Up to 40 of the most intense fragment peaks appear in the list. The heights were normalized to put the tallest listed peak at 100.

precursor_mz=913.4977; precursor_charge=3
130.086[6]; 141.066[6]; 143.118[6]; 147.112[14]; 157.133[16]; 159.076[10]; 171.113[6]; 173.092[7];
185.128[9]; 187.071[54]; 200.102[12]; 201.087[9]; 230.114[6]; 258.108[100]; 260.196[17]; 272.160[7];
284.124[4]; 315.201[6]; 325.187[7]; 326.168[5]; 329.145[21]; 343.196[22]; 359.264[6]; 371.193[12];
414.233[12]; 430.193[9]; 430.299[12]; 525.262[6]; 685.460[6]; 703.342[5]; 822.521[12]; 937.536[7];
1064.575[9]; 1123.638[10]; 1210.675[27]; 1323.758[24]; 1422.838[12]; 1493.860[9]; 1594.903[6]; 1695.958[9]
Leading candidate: GEAIATGIAQMTTAVISSVDHGVVAVIK, 99%
Mods: none
Error: +1.0 ppm
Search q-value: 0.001
Observed mass: 2737.471 Da
Peak annotations:
  258.11 b3
  187.07 b2
  1210.68 y12
  1323.76 y13
  343.20 a4
  260.20 y2
  157.13 internal-AI-CO
  147.11 y1
  1422.84 y14
  371.19 b4
  822.52 y8
  200.10 internal-AQ
  430.30 y4
  1123.64 y11
  159.08 a2
  185.13 internal-AI
  1493.86 y15
  1695.96 y17
  201.09 internal-EA
  272.16 internal-TGI
  173.09 internal-AT
  937.54 y9
  143.12 internal-GI-CO
  685.46 y7
  171.11 internal-GI
  130.09 y1-NH3
  359.26 y3
  525.26 b6-H2O
  1594.90 y16
  230.11 a3

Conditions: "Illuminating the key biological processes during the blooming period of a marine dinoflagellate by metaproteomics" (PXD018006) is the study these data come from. Source organism: Prorocentrum donghaiense. The sample: material: cells (field phytoplankton); setting: coastal sea, dinoflagellate bloom area; extract: tryptic peptides, high-pH reversed-phase fraction. The sample was digested using trypsin. These are HCD spectra acquired on Q Exactive HF.